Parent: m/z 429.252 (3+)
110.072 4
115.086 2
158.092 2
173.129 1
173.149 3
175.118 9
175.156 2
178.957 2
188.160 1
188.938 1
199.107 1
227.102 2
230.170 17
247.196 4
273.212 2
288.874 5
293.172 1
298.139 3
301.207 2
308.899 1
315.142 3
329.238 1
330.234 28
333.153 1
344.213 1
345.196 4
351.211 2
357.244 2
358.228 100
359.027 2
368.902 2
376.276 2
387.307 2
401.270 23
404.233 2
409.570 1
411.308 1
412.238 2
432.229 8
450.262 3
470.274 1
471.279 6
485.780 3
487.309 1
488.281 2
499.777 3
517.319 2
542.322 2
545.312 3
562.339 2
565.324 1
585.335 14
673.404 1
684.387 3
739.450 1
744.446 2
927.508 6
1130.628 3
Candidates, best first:
- (tmt)-DSLRPEALR, 99%
Mods: a TMT 6/10/11-plex tag on the N-terminus
Matched intensity: 29%
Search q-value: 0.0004
Observed mass: 1284.734 Da
Stretches of unproven order: none
Matched peaks: y_1-NH3+ (158.09); y_1+ (175.12); whole tag (230.17); y_5++ (293.17); int(PEA) (298.14); b_1+ (345.20); b_4++ (351.21); a_2+ (404.23); b_2+ (432.23); y_4-H2O+ (470.27); y_8++ (471.28); y_4+ (488.28); b_7++ (499.78); a_3+ (517.32); b_3+ (545.31); y_5+ (585.34); b_4-NH3+ (684.39); b_6+ (927.51)

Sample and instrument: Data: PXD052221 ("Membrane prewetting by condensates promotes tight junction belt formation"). This one is from Canis lupus familiaris. Experimental condition: strain: MDCK-II. The proteins had been digested by trypsin. Spectrometer: Orbitrap Fusion Lumos.